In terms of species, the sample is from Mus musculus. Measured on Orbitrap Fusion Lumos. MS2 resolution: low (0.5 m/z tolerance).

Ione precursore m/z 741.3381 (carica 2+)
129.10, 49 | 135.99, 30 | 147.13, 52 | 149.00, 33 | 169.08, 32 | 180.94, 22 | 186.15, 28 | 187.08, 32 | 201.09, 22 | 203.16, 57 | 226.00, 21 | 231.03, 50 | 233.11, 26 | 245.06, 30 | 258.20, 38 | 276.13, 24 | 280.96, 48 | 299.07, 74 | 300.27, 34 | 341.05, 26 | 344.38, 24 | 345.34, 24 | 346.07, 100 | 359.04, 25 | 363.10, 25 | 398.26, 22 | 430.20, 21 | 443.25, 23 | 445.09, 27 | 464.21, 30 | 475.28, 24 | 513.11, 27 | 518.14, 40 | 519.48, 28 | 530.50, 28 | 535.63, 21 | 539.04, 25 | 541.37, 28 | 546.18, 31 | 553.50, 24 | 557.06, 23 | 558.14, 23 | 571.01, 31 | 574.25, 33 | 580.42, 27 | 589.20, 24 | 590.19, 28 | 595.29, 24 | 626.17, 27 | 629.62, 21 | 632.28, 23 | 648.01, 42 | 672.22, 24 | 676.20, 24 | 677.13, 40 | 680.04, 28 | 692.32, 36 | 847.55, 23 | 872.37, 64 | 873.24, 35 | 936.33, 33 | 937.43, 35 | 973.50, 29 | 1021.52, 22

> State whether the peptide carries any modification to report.
Yes - oxidation on M7.

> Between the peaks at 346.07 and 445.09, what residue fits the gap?
The spacing comes out at 99.02. That corresponds to valine (V), residue mass 99.07.

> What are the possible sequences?
* TEDVTPM[+15.9949]EVTSEK (very high, 99%)

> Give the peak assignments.
* 129.10 = y1-H2O
* 147.13 = y1
* 203.16 = a2
* 231.03 = b2
* 276.13 = y2
* 346.07 = b3
* 363.10 = y3
* 445.09 = b4
* 464.21 = y4
* 519.48 = y9²⁺
* 546.18 = b5
* 626.17 = y11²⁺ or b6-NH3
* 692.32 = y6
* 936.33 = y8

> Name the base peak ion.
The peak at m/z 346.07 belongs to b3, i.e. the first 3 residues (TED), charge 1+.

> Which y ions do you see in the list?
y1, y2, y3, y4, y6, y8 and y9.

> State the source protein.
Nuclear factor of activated T-cells 5 (Nfat5, Q9WV30), residues 603 to 615.

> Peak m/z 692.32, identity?
At m/z 692.32 the ion is y6, which denotes the last 6 residues (EVTSEK), charge 1+.